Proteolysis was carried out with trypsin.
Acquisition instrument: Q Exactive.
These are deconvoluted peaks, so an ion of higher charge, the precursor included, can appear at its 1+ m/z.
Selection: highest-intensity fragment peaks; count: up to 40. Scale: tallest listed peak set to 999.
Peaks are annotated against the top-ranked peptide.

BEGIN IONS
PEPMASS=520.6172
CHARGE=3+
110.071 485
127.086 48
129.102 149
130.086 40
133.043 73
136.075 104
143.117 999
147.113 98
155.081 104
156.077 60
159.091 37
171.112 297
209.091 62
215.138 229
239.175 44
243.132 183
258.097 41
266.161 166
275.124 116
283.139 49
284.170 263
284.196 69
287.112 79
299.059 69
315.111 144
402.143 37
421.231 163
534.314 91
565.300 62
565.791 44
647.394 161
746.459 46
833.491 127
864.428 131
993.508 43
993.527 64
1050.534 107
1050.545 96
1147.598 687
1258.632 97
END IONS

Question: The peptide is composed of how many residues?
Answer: Length: 14 residues.

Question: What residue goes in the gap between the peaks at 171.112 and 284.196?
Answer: A residue mass of 113.084, that of leucine or isoleucine (L/I), matches the observed gap of 113.084.

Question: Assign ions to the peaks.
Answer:
y1 +K 147.113
y2 +H 284.170
y3 +H 421.231
y4 +L 534.314
y5 +L 647.394
y6 +V 746.459
y7 +S 833.491
y8 +C(+57.02) 993.527
y9 +G 1050.545
y10 +P 1147.598
b2 +GL 171.112
b3 +L 284.196
y1-H2O 129.102
y1-NH3 130.086
y2-H2O 266.161
y10-H2O++ 565.300
y10-NH3++ 565.791
y11-H2O 1258.632
a2 143.117
PG-CO internal 127.086
PG internal 155.081
LE-CO internal 215.138
LE internal 243.132
HH internal 275.124
PGC(+57.02) internal 315.111
PGC(+57.02)S internal 402.143
immonium H 110.071
immonium C(cam) 133.043

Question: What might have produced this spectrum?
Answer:
  GLLEPGC(+57.02)SVLLHHK | firm

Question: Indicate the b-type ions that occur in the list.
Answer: b2 and b3.

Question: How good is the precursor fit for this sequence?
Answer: We calculate m/z 520.6169, so the error is +0.5 ppm.